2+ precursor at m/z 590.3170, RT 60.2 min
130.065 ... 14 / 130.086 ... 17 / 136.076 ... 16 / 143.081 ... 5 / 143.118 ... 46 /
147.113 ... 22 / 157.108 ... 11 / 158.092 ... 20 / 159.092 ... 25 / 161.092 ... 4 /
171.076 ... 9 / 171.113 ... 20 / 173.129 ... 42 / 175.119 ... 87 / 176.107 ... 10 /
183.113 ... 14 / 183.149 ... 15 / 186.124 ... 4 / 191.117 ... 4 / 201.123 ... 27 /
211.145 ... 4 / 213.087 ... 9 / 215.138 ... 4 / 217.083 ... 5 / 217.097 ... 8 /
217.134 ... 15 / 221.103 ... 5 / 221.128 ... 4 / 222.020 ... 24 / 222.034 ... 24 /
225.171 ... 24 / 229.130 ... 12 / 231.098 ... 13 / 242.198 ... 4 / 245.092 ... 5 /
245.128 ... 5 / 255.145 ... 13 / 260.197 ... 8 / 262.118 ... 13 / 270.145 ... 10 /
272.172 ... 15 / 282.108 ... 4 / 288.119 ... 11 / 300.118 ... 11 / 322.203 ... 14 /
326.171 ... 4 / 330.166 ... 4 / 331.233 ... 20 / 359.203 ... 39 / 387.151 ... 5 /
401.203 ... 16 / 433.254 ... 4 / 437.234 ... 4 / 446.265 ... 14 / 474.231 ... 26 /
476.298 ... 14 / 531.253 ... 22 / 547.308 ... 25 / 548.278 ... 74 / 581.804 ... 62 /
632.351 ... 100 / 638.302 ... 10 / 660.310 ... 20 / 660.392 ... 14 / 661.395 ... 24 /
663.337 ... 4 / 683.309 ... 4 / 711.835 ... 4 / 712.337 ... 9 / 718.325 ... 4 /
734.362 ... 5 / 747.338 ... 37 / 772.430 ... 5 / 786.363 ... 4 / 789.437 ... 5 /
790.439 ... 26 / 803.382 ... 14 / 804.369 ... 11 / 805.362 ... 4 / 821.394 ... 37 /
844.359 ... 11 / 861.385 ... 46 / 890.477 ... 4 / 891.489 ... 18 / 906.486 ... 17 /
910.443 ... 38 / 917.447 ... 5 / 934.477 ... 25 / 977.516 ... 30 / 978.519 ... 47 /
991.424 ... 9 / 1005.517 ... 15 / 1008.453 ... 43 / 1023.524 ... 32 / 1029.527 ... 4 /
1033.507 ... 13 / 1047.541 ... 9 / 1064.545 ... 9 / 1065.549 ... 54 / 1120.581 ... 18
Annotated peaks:
  175.119 y1 +R
  632.351 y5
  910.443 y7 +YD
  1023.524 y8 +I
  433.254 b3 +RIY
  548.278 b4 +D
  734.362 b5 +W
  821.394 b6 +S
  934.477 b7 +L
  1005.517 b8 +A
  157.108 y1-H2O
  158.092 y1-NH3
  229.130 y2-NH3
  531.253 b4-NH3
  803.382 b6-H2O
  804.369 b6-NH3
  917.447 b7-NH3
  242.198 a2
  906.486 a7
  977.516 a8
  581.804 prec-NH3 2+
  136.076 imm(Y)
  159.092 imm(W)
Candidate sequences:
#1 RIYDWSLAR (99%)
PTMs: none; Theoretical neutral mass: 1178.6196 Da; Share of listed intensity explained: 37%; Bond coverage: 8 of 8; Organism: Cajanus cajan; Observed mass: 1178.619 Da; Order not shown by the fragments: none
Probable second peptide in the scan: AVFNSWDSPR (2+), giving b2 171.113, y2 272.172, y3 359.203, y4 474.231, y5 660.310, y6 747.338, y7 861.385, y8 1008.453

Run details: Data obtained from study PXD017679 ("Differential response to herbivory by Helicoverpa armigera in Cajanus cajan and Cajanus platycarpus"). Sample from Cajanus cajan. The peptides come from proteins digested with trypsin. The instrument used was Q Exactive HF.